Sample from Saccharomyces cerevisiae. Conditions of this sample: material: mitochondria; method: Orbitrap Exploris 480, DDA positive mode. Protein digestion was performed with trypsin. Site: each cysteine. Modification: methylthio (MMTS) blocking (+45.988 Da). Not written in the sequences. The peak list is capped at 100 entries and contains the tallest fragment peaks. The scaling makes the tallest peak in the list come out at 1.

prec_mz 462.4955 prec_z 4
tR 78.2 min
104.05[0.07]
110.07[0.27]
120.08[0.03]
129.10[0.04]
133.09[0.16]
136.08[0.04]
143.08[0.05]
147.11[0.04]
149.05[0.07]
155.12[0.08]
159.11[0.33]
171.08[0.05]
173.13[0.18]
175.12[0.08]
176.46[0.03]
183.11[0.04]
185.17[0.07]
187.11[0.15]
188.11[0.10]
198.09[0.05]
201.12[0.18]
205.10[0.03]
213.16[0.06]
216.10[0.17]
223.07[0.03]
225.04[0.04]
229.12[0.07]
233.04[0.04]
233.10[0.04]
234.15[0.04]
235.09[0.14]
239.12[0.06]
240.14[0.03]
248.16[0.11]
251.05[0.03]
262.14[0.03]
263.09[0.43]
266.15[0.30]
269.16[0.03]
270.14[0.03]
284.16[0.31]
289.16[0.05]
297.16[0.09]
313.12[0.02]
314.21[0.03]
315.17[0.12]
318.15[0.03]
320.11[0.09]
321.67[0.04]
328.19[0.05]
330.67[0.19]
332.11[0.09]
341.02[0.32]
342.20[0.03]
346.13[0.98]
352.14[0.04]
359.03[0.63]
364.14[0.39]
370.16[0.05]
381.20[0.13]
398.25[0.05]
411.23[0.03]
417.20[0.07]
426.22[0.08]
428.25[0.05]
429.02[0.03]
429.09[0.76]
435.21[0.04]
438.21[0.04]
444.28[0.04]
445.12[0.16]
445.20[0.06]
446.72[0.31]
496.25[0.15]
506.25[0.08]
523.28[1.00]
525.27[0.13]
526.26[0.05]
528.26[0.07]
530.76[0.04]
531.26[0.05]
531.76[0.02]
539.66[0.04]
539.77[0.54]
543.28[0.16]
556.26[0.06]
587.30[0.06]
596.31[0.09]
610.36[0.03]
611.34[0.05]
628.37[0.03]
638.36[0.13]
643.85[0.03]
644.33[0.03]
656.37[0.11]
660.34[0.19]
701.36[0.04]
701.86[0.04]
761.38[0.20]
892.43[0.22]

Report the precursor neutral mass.
Using (m/z − 1.00728) × 4, the mass is 1845.953 Da.

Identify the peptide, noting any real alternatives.
1) NTVLDLLSVMTHPHNR: 99%

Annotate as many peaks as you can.
523.28  y4
539.77  y9++
159.11  internal-SV-CO
446.72  y7++
110.07  immonium H
892.43  y7
761.38  y6
660.34  y5
330.67  y5++
201.12  internal-TV
173.13  internal-TV-CO
216.10  b2
543.28  b5
496.25  y8++
187.11  internal-SV
638.36  b6-H2O
525.27  b5-H2O
381.20  y6++
315.17  b3
656.37  b6
188.11  a2
596.31  y10++
297.16  b3-H2O
426.22  y3
506.25  y4-NH3
175.12  y1
185.17  internal-VL-CO
229.12  internal-LD
104.05  immonium M
587.30  y10-H2O++
239.12  internal-TH
213.16  internal-VL
289.16  y2
198.09  b2-H2O
428.25  b4
328.19  internal-VLD
526.26  b5-NH3
370.16  internal-MTH
183.11  internal-TV-H2O
233.10  internal-MT
352.14  internal-MTH-H2O
701.36  y12-H2O++
530.76  y9-H2O++
205.10  y3-NH3++
262.14  y4++
318.15  internal-SVM
314.21  internal-TVL
411.23  b4-NH3
342.20  internal-LDL
643.85  y11-H2O++
644.33  y11-NH3++
628.37  a6

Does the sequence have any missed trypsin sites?
There are none.

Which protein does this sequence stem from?
Small ribosomal subunit protein mS29 (RSM23, Q01163), residues 253 to 268.

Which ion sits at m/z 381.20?
Ion y6++ is the peak at m/z 381.20: the last 6 residues (THPHNR), charge 2+.

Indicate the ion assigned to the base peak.
m/z 523.28 corresponds to y4, i.e. the last 4 residues (PHNR), charge 1+.